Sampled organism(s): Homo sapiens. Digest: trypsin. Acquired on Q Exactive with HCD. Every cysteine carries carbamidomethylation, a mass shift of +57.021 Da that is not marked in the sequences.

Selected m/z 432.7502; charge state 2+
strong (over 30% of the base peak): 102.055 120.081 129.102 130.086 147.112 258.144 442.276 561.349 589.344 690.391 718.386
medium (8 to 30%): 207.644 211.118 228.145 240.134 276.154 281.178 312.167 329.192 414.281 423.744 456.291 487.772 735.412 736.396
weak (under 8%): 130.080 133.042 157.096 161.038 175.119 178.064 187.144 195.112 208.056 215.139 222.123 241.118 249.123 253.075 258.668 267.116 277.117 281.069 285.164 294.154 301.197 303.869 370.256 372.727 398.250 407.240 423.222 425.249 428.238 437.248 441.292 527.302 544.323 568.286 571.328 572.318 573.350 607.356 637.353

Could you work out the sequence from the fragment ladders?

With a charge of 2+, the precursor at m/z 432.7502 amounts to 863.486 Da as a neutral molecule.

The y ladder begins at 19.018 (water plus a proton) and is read from the C-terminus:
y1 147.112: +128.094 = K
y2 276.154: +129.042 = E
y3 423.222: +147.068 = F
y5 637.353: +214.131 = a mass that would fit L/I + T
Last y -> MH+ (whole peptide): 227.14 = a mass that would fit A + R, or L/I + N, or Q + V

The b ions, taken from the N-terminus, build up from a proton (1.007):
b2 228.145: +227.138 = a mass that would fit A + R, or L/I + N, or Q + V
b3 329.192: +101.047 = T
b4 442.276: +113.084 = L/I
b5 589.344: +147.068 = F
b6 718.386: +129.042 = E
Whole peptide (MH+, less water) minus the last b ion: 128.10 = K

Putting the steps together: <gap 227.138>TLFEK. This is not a full sequence. Leu and Ile weigh the same, so both are written L.

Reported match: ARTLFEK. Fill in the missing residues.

AR accounts for the 227.138 gap (calc. 227.138).
The peptide's calculated mass is 863.487 Da.

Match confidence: almost certain
Assignments: 102.055 -> imm E; 120.081 -> imm F; 129.102 -> y1-H2O; 130.086 -> y1-NH3; 147.112 -> y1; 187.144 -> TL-CO internal; 211.118 -> b2-NH3; 215.139 -> TL internal; 228.145 -> b2; 249.123 -> FE-CO internal; 258.144 -> y2-H2O; 276.154 -> y2; 277.117 -> FE internal; 301.197 -> a3; 312.167 -> b3-NH3; 329.192 -> b3; 414.281 -> a4; 423.222 -> y3; 423.744 -> precursor-H2O++; 425.249 -> b4-NH3; 442.276 -> b4; 561.349 -> a5; 571.328 -> b5-H2O; 572.318 -> b5-NH3; 589.344 -> b5; 637.353 -> y5; 690.391 -> a6; 718.386 -> b6